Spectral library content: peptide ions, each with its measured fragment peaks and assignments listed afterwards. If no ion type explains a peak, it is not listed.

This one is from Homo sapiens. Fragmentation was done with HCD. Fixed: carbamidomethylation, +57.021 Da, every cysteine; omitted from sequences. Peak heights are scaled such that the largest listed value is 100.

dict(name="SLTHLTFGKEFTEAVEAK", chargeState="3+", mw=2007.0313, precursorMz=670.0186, peaks={120.081: (48, "immonium F"), 129.102: (86, "y1-H2O"), 130.086: (20, "y1-NH3"), 147.113: (32, "y1"), 173.128: (100, "a2"), 186.124: (26, "internal-GK"), 201.123: (42, "b2"), 215.139: (10, "internal-LT"), 218.150: (53, "y2"), 221.128: (11, "internal-TF-CO"), 223.155: (13, "internal-HL-CO"), 239.114: (32, "internal-TH"), 249.123: (15, "internal-TF"), 251.150: (20, "internal-HL"), 300.155: (10, "internal-EAV"), 302.135: (13, "internal-TEA"), 329.182: (24, "y3-H2O"), 347.192: (23, "y3"), 352.198: (20, "internal-LTH"), 411.235: (12, "a4"), 421.219: (11, "b4-H2O"), 439.230: (28, "b4"), 446.261: (14, "y4"), 517.299: (22, "y5"), 524.319: (12, "a5"), 552.314: (24, "b5"), 635.353: (10, "b6-H2O"), 646.341: (18, "y6"), 653.363: (15, "b6"), 747.388: (31, "y7"), 857.456: (12, "b8"), 894.457: (25, "y8"), 1023.499: (16, "y9")})
Confidence: very strong, 99%

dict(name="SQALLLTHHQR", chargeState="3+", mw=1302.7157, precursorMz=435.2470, peaks={110.072: (17, "immonium H"), 157.135: (21, "internal-AL-CO"), 175.120: (21, "y1"), 185.129: (23, "internal-AL"), 199.072: (14, "b2-NH3"), 216.099: (48, "b2"), 287.136: (17, "b3"), 289.152: (17, "y4²⁺"), 298.212: (9, "internal-ALL"), 303.178: (22, "y2"), 339.676: (16, "y5²⁺"), 396.219: (33, "y6²⁺"), 440.238: (32, "y3"), 452.759: (38, "y7²⁺"), 509.307: (26, "y8²⁺"), 544.823: (100, "y9²⁺"), 577.297: (42, "y4"), 600.336: (20, "y10-NH3²⁺"), 678.344: (57, "y5"), 791.427: (43, "y6"), 904.513: (20, "y7")})
Confidence: very strong, 99%

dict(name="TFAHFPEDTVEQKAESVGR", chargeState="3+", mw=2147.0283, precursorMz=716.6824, peaks={173.128: (72, "internal-TV-CO"), 175.119: (36, "y1"), 181.108: (13, "internal-AH-CO"), 201.123: (36, "internal-TV"), 209.103: (28, "internal-AH"), 221.128: (42, "a2"), 249.123: (20, "b2"), 257.139: (21, "internal-HF-CO"), 285.134: (26, "internal-HF"), 342.129: (20, "internal-PED"), 356.172: (26, "internal-FAH"), 418.240: (32, "y4"), 428.735: (12, "y8-H2O²⁺"), 429.224: (32, "y8-NH3²⁺"), 457.219: (39, "b4"), 547.283: (36, "y5"), 576.292: (25, "a5"), 604.287: (42, "b5"), 618.320: (100, "y6"), 746.416: (44, "y7"), 772.881: (51, "y14²⁺"), 846.415: (16, "y15²⁺"), 874.474: (29, "y8"), 1003.517: (39, "y9")})
Confidence: very strong, 99%

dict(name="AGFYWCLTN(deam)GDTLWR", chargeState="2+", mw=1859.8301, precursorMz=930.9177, peaks={136.075: (63, "immonium Y"), 159.091: (29, "immonium W"), 175.119: (47, "y1"), 276.134: (58, "b3"), 322.156: (12, "internal-YW-CO"), 350.149: (16, "internal-YW"), 361.198: (14, "y2"), 575.328: (66, "y4"), 625.273: (18, "b5"), 747.378: (100, "y6"), 862.406: (74, "y7"), 963.455: (92, "y8"), 1076.538: (49, "y9"), 1219.548: (14, "y10-NH3"), 1236.568: (89, "y10"), 1422.647: (38, "y11")})
Confidence: very strong, 99%

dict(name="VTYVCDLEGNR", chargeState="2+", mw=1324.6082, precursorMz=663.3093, peaks={136.076: (100, "immonium Y"), 173.128: (24, "a2"), 175.119: (31, "y1"), 183.113: (11, "b2-H2O"), 201.123: (19, "b2"), 237.122: (12, "internal-TY-CO"), 265.118: (10, "internal-TY"), 475.227: (11, "y4"), 588.312: (18, "y5"), 703.338: (13, "y6"), 863.367: (52, "y7"), 962.435: (29, "y8"), 1125.502: (22, "y9")})
Confidence: very strong, 99%